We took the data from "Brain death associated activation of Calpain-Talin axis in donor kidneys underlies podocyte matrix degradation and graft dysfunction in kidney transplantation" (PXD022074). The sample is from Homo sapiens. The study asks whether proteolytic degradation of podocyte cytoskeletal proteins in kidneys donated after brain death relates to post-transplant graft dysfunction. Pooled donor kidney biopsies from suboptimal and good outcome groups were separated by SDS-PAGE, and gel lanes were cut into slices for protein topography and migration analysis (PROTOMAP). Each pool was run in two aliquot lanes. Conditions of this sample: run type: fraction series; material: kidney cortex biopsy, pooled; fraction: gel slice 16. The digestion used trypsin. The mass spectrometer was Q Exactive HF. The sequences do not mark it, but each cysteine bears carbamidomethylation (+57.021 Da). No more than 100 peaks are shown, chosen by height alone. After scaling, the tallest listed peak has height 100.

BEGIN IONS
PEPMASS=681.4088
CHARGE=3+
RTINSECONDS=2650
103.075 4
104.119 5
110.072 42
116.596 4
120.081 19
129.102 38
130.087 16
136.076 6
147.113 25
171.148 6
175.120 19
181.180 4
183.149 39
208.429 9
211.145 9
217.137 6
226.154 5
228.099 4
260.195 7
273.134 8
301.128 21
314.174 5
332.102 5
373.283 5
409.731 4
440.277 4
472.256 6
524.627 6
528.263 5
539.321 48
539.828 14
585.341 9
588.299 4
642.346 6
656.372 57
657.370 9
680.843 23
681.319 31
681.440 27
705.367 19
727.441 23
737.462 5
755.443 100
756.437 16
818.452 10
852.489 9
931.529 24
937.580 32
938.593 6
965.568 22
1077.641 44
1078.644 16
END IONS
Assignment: LRSDIAVPIPKDHQVLIK
ID confidence: 99%
Calculated monoisotopic mass: 2041.2048 Da | Precursor error: -0.1 ppm | Explained intensity: 66% | Backbone bonds with an ion: 10 of 17 | Protein: Quinone oxidoreductase (CRYZ, Q08257) | Residues: 24-41 | Order taken from the database: L1-D4, P10-D12, H13-V15
Peak labels: 147.113 -> y1; 260.195 -> y2; 373.283 -> y3; 737.462 -> y6; 1077.641 -> y9; 539.321 -> y9(2+); 472.256 -> b4; 585.341 -> b5; 656.372 -> b6; 755.443 -> b7; 852.489 -> b8; 965.568 -> b9; 129.102 -> y1-H2O; 130.087 -> y1-NH3; 727.441 -> a7; 937.580 -> a9; 183.149 -> internal PI-CO; 211.145 -> internal PI; 226.154 -> internal PK; 705.367 -> internal PKDHQV; 110.072 -> Imm-H; 657.370 -> b6 iso1; 1078.644 -> y9 iso1